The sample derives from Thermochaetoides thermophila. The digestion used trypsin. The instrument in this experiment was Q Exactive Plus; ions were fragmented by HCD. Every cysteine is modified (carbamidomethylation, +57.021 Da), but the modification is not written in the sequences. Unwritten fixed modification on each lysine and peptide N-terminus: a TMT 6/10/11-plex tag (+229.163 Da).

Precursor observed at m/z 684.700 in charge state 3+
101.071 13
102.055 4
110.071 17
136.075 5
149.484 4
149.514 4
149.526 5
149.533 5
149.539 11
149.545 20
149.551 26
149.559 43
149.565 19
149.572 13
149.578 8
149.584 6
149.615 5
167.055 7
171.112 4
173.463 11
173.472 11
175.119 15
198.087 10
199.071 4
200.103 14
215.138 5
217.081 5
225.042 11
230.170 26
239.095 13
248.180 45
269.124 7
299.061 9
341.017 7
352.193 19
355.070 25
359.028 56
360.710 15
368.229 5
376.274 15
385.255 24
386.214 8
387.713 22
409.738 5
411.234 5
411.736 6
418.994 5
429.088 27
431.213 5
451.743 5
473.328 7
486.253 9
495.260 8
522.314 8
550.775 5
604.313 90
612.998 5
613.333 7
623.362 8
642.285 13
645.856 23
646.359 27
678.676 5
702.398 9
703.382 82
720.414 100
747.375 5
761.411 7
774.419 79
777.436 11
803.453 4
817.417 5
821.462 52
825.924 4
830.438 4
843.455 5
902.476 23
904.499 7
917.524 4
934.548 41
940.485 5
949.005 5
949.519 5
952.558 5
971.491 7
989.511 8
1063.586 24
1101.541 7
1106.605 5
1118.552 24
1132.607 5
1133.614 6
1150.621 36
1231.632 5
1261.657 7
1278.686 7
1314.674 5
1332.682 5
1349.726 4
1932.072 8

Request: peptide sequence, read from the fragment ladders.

From precursor m/z 684.700 and charge 3+, the neutral mass comes to 2051.078 Da.

Start at 19.018 (water plus a proton) and follow the y series from the C-terminus:
y1 175.119: +156.101 = R
y3 385.255: +210.136 = a gap (could be L/I + P, in either order)
y4 522.314: +137.059 = H
y5 623.362: +101.048 = T
y6 720.414: +97.052 = P
y7 821.462: +101.048 = T
y8 934.548: +113.086 = L/I
y9 1063.586: +129.038 = E
y10 1150.621: +87.035 = S
y11 1278.686: +128.065 = Q
y12 1349.726: +71.040 = A
Final y -> MH+: 702.36 = an unresolved gap

b series | from N-terminus | start H+ (1.007):
b? 604.313: +603.306 = an unresolved gap
b? 703.382: +99.069 = V
b? 774.419: +71.037 = A
b? 902.476: +128.057 = Q
b? 989.511: +87.035 = S
b? 1118.552: +129.041 = E
b? 1231.632: +113.080 = L/I
b? 1332.682: +101.050 = T

Partial sequence: [603.306]VAQSELTPTH[210.136]R. L stands for leucine or isoleucine, which have the same mass.

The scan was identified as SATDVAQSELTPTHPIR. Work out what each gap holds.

The gap of 603.306 is (tmt)-SATD, calculated 603.307.
The gap of 210.136 is PI, calculated 210.137.
Whole peptide: calculated 2051.085 Da, measured 2051.078.

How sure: secure
Fragment matches:
immonium Q	101.071
immonium E	102.055
immonium H	110.071
internal VA	171.112
y1	175.119
internal TD-H2O	199.071
internal AQ	200.103
internal LT	215.138
internal TD	217.081
intact tag	230.170
y6-NH3 2+	352.193
y6 2+	360.710
y3-NH3	368.229
y3	385.255
y7 2+	411.234
internal SELT	431.213
y4	522.314
b4	604.313
y5	623.362
y6-H2O	702.398
b5	703.382
y6	720.414
b6	774.419
y7-H2O	803.453
y7	821.462
b7	902.476
y8-NH3	917.524
y8	934.548
b8-H2O	971.491
b8	989.511
y9	1063.586
b9	1118.552
y10-H2O	1132.607
y10-H2O iso1	1133.614
y10	1150.621
b10	1231.632
y11-NH3	1261.657
y11	1278.686
b11-H2O	1314.674
b11	1332.682
y12	1349.726